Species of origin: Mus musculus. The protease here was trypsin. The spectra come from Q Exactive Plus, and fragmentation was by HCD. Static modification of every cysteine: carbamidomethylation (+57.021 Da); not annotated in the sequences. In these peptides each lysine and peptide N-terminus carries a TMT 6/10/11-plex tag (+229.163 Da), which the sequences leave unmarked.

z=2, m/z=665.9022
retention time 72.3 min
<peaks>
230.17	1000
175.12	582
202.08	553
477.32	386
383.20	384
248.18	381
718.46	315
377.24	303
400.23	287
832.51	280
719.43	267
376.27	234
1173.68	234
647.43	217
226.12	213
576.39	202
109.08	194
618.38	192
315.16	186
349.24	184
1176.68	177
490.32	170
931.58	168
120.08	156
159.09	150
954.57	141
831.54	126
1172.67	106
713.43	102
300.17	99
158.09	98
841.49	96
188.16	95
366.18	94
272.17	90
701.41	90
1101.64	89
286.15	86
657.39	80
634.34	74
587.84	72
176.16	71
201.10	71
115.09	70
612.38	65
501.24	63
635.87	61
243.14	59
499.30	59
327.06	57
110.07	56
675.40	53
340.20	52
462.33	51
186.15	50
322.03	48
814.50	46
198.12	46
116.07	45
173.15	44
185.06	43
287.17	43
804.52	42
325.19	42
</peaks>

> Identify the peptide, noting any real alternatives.
  FLQTLVPQR | 0.99

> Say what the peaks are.
- Imm-F, 120.08
- y1-NH3, 158.09
- y1, 175.12
- tag ion, 230.17
- y2-NH3, 286.15
- internal VPQ, 325.19
- a1, 349.24
- b1, 377.24
- y3-NH3, 383.20
- y3, 400.23
- a2, 462.33
- b2, 490.32
- y4, 499.30
- y5, 612.38
- b3, 618.38
- precursor-NH3²⁺, 657.39
- b4-H2O, 701.41
- y6, 713.43
- b4, 719.43
- a5, 804.52
- b5-H2O, 814.50
- b5, 832.51
- y7, 841.49
- b6, 931.58
- y8, 954.57

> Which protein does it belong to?
Fanconi anemia group I protein homolog (Fanci, Q8K368), residues 349 to 357.